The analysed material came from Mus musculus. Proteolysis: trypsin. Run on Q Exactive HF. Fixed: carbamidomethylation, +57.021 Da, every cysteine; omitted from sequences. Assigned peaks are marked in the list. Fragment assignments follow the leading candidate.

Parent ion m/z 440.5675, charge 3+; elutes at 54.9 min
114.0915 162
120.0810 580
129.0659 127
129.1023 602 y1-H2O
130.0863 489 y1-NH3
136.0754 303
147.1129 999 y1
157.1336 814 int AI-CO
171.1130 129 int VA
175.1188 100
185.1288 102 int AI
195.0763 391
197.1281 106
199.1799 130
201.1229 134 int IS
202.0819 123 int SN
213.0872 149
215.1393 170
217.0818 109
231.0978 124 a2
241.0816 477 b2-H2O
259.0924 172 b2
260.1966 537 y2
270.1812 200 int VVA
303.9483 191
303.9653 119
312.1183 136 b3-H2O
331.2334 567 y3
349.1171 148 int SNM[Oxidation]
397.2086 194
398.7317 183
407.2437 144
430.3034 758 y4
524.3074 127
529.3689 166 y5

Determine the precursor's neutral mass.
1318.681 Da, the result of (m/z minus 1.00728) times 3.

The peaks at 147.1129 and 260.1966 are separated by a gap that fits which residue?
The spacing comes out at 113.0837. That corresponds to leucine or isoleucine (L/I), residue mass 113.0841.

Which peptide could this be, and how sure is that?
EEAISNM[Oxidation]VVALK, probability 0.99

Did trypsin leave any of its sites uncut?
The peptide contains none.